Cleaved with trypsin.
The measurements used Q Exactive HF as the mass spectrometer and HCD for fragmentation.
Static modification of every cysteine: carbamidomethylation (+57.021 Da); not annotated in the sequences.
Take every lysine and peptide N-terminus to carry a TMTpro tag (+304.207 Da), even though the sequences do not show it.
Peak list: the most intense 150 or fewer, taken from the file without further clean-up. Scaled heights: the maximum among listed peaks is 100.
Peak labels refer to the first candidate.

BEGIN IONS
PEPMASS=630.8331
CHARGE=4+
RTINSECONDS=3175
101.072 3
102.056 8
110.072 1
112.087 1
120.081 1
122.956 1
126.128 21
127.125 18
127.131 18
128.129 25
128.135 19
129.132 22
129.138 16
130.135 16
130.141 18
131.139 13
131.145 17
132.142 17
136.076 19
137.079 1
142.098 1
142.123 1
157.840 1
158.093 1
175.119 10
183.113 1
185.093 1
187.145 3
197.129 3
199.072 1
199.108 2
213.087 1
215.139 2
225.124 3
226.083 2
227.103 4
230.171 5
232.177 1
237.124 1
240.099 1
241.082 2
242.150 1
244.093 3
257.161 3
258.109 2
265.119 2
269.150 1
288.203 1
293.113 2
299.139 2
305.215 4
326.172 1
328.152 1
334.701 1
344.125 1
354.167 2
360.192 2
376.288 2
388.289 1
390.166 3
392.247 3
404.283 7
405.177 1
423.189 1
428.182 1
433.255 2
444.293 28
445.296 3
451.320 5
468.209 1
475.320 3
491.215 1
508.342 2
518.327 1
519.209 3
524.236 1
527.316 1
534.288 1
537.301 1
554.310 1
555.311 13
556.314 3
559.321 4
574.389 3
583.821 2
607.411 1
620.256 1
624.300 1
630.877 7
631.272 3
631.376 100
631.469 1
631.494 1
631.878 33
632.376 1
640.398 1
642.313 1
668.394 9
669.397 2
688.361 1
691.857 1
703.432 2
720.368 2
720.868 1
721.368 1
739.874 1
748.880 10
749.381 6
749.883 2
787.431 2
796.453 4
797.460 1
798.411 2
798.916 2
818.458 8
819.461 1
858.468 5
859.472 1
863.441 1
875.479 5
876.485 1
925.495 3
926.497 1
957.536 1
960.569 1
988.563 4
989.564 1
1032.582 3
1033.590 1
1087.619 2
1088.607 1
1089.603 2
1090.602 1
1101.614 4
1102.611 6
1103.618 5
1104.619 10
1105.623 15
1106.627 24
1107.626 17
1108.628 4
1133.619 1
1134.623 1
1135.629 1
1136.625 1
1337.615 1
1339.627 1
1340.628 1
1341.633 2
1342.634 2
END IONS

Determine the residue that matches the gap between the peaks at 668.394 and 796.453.
The separation is 128.059, consistent with glutamine (Q) at residue mass 128.059.

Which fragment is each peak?
128.129 reporter, 129.132 reporter, 126.128 reporter, 136.076 Y immonium, 128.135 reporter, 130.141 reporter, 127.125 reporter, 127.131 reporter, 131.145 reporter, 132.142 reporter, 129.138 reporter, 130.135 reporter, 131.139 reporter, 555.311 b2+, 748.880 y11++, 668.394 b3+, 102.056 E immonium, 749.381 y11++ 13C, 451.320 y1+, 305.215 tag ion, 796.453 b4+, 925.495 b5+, 101.072 Q immonium, 556.314 b2+ 13C, 392.247 b1+, 749.883 y11++ 13C2, 720.368 y10++, 669.397 b3+ 13C, 583.821 y7++, 433.255 y4++, 798.411 y12++, 798.916 y12++ 13C, 926.497 b5+ 13C, 527.316 a2+, 537.301 b2-H2O+, 720.868 y10++ 13C, 534.288 y6++, 640.398 a3+, 691.857 y9++, 797.460 b4+ 13C, 739.874 y11-H2O++, 112.087 R-NH3 immonium, 137.079 Y immonium 13C, 721.368 y10++ 13C2

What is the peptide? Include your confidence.
SYIQEVGGSEVSDEERK
Match confidence: very high, 99%
Probable co-eluting peptide: VAVEDGLVR, 2+, precursor 631.38. Ions: 175.119 y1+, 444.293 y4+, 475.320 b2+, 559.321 y5+, 574.389 b3+, 688.361 y6+, 703.432 b4+, 787.431 y7+, 818.458 b5+, 858.468 y8+, 875.479 b6+, 988.563 b7+